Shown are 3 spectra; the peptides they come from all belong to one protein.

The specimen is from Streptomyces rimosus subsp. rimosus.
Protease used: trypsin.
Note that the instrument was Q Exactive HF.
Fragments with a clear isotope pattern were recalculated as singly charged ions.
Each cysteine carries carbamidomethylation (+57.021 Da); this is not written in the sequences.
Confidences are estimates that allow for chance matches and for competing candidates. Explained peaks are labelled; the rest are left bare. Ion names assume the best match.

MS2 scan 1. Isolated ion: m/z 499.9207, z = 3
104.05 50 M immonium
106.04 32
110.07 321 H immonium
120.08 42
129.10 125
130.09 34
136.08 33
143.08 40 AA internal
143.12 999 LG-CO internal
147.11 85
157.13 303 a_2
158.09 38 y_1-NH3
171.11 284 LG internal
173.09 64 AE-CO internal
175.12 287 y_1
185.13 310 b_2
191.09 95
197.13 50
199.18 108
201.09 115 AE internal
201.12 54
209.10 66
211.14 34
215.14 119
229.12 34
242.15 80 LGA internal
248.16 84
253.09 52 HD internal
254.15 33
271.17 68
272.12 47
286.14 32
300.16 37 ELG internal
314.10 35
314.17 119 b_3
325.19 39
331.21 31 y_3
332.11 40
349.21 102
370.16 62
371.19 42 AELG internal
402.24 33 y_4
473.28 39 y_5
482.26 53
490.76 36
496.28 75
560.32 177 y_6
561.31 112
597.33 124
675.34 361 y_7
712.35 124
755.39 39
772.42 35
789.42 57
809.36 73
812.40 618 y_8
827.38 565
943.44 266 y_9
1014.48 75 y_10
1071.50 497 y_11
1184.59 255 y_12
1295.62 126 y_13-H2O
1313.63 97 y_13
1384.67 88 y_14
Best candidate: LAELGAMHDSAAGVR
Confidence: 99%

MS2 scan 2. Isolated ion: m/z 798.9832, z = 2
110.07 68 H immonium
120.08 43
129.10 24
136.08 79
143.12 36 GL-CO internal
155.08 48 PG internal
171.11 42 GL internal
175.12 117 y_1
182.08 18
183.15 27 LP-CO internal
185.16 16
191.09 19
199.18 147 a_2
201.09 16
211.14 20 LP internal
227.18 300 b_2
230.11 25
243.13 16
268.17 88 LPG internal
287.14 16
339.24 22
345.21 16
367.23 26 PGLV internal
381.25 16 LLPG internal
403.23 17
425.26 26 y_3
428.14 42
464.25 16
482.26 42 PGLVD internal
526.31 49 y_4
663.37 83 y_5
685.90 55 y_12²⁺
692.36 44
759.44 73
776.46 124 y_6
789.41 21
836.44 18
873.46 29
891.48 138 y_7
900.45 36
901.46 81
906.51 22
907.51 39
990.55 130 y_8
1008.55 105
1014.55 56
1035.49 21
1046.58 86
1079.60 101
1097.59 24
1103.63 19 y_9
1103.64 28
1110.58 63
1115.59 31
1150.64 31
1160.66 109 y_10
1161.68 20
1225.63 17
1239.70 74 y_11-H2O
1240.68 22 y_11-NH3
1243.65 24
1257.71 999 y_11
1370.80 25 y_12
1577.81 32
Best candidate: ILLPGLVDLHTHLR
Confidence: 99%

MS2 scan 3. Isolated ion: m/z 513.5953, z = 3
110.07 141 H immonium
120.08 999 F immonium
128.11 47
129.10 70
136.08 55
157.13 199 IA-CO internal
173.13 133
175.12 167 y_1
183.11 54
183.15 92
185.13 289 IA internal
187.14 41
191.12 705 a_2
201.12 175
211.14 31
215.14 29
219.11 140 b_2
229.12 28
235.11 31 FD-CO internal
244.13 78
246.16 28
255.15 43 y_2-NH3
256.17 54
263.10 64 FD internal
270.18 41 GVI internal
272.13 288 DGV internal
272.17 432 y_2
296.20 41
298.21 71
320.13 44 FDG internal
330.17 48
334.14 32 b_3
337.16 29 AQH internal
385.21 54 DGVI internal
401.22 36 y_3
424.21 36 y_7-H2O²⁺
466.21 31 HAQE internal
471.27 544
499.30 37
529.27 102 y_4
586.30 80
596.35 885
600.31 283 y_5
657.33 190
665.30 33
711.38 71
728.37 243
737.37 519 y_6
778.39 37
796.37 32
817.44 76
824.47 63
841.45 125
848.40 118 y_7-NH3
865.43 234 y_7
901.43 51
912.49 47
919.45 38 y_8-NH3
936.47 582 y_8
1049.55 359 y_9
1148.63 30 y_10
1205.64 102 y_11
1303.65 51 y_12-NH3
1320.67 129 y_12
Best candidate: AFDGVIAQHAQEPR
Confidence: 99%

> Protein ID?
Dihydroorotase (pyrC, A0ABY3ZA97).

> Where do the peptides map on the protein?
ILLPGLVDLHTHLR (48-61), LAELGAMHDSAAGVR (132-146), AFDGVIAQHAQEPR (170-183).

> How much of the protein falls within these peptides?
The protein has 429 residues and they cover 43 of them (10%).